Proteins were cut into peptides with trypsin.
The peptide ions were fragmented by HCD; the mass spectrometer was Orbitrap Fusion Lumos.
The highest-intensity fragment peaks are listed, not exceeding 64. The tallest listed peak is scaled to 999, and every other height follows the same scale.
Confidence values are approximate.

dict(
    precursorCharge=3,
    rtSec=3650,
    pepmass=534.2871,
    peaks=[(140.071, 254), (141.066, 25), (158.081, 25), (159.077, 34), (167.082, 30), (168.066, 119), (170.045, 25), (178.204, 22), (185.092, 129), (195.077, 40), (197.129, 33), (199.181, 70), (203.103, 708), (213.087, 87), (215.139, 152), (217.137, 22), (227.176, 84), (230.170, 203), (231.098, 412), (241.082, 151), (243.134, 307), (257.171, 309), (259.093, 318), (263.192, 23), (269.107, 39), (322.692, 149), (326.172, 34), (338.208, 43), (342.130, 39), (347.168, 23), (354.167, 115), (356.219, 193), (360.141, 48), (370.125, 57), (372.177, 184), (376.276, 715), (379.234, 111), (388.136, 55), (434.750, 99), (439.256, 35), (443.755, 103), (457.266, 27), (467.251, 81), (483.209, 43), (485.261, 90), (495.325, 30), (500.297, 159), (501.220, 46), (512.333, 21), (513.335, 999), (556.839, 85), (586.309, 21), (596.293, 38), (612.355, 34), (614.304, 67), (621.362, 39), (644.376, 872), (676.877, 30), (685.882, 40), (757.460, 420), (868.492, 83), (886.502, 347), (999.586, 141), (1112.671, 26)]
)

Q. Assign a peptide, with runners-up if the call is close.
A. TEEELLEIMHK[+229.1629]
Conf.: near certain

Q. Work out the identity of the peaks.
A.
513.335 → y2
644.376 → y3
376.276 → y1
203.103 → a2
757.460 → y4
231.098 → b2
886.502 → y5
259.093 → internal EE
257.171 → y2++
243.134 → internal EL
230.170 → intact tag
356.219 → internal ELL
372.177 → internal EEL
500.297 → y6++
215.139 → internal EL-CO
241.082 → internal EE-H2O
322.692 → y3++
999.586 → y6
354.167 → internal EEL-H2O
379.234 → y4++
443.755 → y5++
434.750 → y5-H2O++
485.261 → internal EELL
213.087 → b2-H2O
556.839 → y7++
227.176 → internal LL
868.492 → y5-H2O
199.181 → internal LL-CO
370.125 → internal EEE-H2O
388.136 → internal EEE
360.141 → b3
501.220 → internal EEEL
338.208 → internal ELL-H2O
685.882 → y9++
269.107 → internal MH
342.130 → b3-H2O
621.362 → y8++
612.355 → y8-H2O++
495.325 → y2-H2O
676.877 → y9-H2O++
1112.671 → y7

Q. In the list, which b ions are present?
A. b2 and b3.

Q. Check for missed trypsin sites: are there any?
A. Missed cleavages: none.

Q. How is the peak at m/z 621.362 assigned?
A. The peak at m/z 621.362 is the ion y8++, which here means the last 8 residues (ELLEIMHK), charge 2+.

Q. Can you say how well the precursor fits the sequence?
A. Expected m/z 534.2866; deviation +0.9 ppm.